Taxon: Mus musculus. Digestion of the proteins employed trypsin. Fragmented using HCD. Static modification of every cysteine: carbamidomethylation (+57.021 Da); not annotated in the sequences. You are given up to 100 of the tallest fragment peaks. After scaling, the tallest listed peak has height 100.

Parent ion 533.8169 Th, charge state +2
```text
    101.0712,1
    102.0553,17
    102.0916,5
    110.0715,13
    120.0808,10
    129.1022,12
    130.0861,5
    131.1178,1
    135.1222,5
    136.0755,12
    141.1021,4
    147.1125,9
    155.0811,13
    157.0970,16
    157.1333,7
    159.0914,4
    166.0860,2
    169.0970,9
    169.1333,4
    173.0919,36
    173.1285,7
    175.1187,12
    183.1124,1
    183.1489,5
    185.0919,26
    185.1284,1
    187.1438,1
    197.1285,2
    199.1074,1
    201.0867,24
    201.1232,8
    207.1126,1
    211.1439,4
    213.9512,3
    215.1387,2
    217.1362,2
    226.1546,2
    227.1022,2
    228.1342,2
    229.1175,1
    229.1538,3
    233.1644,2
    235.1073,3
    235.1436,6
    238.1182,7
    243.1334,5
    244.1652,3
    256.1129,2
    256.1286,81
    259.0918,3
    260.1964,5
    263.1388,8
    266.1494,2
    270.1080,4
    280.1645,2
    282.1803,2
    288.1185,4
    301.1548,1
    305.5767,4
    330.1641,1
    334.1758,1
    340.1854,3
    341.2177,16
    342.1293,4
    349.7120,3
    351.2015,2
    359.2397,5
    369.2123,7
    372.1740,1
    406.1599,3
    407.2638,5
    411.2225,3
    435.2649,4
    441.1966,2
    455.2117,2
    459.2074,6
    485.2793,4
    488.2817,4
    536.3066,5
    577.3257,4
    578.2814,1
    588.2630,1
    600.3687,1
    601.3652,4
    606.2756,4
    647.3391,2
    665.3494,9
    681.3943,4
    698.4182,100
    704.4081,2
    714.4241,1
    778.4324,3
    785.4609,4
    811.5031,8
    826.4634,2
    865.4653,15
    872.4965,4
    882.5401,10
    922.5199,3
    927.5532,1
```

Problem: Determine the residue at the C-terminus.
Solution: Arginine, R.

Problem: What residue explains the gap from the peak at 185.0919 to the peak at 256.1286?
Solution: The separation is 71.0367, consistent with alanine (A) at residue mass 71.0371.

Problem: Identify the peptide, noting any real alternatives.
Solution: SPAIPLEALR
Est. probability: 0.99

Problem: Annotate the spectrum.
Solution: 698.4182 y6, 256.1286 b3, 173.0919 EA-CO internal, 185.0919 b2, 201.0867 EA internal, 102.0553 immonium E, 341.2177 a4, 157.0970 a2, 175.1187 y1, 882.5401 y8, 169.0970 PA internal, 811.5031 y7, 369.2123 b4, 157.1333 AI-CO internal, 238.1182 b3-H2O, 359.2397 y3, 183.1489 IP-CO internal, 243.1334 LE internal, 601.3652 y5, 681.3943 y6-NH3, 488.2817 y4, 141.1021 PA-CO internal, 211.1439 IP internal, 411.2225 PLEA internal, 349.7120 y6^2, 340.1854 PLE internal, 215.1387 LE-CO internal, 351.2015 b4-H2O, 228.1342 a3, 282.1803 PAI internal, 185.1284 AI internal

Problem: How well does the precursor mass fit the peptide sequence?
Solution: The error is +0.9 ppm, given a calculated m/z of 533.8164.